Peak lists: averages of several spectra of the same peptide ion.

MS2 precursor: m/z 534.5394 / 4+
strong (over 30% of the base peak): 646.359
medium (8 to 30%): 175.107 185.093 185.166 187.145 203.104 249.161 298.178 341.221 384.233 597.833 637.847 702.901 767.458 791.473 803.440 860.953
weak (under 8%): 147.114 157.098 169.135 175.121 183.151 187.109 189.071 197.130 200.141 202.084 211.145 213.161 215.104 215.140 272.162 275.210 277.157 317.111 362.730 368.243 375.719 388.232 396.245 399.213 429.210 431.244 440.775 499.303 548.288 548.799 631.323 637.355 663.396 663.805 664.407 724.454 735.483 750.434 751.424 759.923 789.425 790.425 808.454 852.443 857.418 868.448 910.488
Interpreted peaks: 175.121 y1, 399.213 y3, 868.448 y7, 597.833 y10++, 646.359 y11++, 431.244 y11+++, 702.901 y12++, 759.923 y13++, 803.440 y14++, 860.953 y15++, 910.488 y16++, 203.104 b2, 637.355 y11-H2O++, 637.847 y11-NH3++, 852.443 y15-NH3++, 185.093 b2-H2O, 298.178 b3-H2O, 175.107 a2, 169.135 internal-PV-CO, 183.151 internal-LP-CO, 185.166 internal-IV-CO, 187.109 internal-VD-CO, 187.145 internal-TI-CO, 197.130 internal-PV, 202.084 internal-SN, 211.145 internal-LP, 213.161 internal-IV, 215.104 internal-VD, 215.140 internal-TI, 317.111 internal-DSN
Top hit: TTIVDSNLPVARPSWVHSR
Conf.: 0.99
Modified residues: none
Elemental formula: C94H151N29O28
Calculated mass: 2134.1283 Da
Stretches of unproven order: V10-R12, P13-V16, H17-S18

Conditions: Source organism: Escherichia coli. Fragmentation: HCD.